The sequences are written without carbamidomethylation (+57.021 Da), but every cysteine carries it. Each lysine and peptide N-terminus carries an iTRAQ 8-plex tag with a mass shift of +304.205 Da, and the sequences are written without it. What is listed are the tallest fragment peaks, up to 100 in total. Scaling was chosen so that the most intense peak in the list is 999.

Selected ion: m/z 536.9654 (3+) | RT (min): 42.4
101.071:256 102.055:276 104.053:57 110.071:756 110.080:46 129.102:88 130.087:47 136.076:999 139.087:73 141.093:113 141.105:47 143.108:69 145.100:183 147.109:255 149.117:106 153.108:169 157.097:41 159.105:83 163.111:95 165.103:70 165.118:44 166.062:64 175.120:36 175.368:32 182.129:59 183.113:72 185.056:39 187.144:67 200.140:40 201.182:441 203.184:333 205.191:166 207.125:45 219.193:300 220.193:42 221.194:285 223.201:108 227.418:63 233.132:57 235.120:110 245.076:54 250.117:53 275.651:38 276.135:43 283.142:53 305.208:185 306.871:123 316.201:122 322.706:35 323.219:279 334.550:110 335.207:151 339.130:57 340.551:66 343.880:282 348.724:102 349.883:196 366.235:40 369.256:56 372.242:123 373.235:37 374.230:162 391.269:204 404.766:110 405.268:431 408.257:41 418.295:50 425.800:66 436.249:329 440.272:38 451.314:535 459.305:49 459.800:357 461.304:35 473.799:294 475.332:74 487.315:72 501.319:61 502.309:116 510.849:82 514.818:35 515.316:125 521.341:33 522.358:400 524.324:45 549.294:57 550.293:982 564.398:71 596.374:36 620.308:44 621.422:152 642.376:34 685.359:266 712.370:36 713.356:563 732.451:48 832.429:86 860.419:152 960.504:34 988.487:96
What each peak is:
ion	m/z
y(1)	451.314
y(2)	522.358
y(3)	621.422
b(1)	436.249
b(2)	550.293
b(3)	713.356
b(4)	860.419
b(5)	988.487
y(4)-NH3	732.451
y(5)-NH3 2+	440.272
a(1)	408.257
a(3)	685.359
a(4)	832.429
imm(Q)	101.071
imm(M)	104.053
imm(Y)	136.076
intact tag	305.208
Proposed peptides:
- MNYFQVAK (confidence 0.90)
Formula: C60[13C]14H117N17[15N]2O18S
Monoisotopic mass: 1607.8955 Da
Mass error: -13.1 ppm
Bonds covered: 7 of 7
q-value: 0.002
Precursor neutral mass: 1607.874 Da
Residues whose order the peaks leave open: none

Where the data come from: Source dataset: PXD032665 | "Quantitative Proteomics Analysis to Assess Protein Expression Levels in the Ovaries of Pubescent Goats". Sample origin: Capra hircus. Recorded for this sample: strain: Anhui white goat; material: ovary; itraq mix: prepubertal and pubertal ovaries. Proteolysis: trypsin. Which instrument? Q Exactive HF.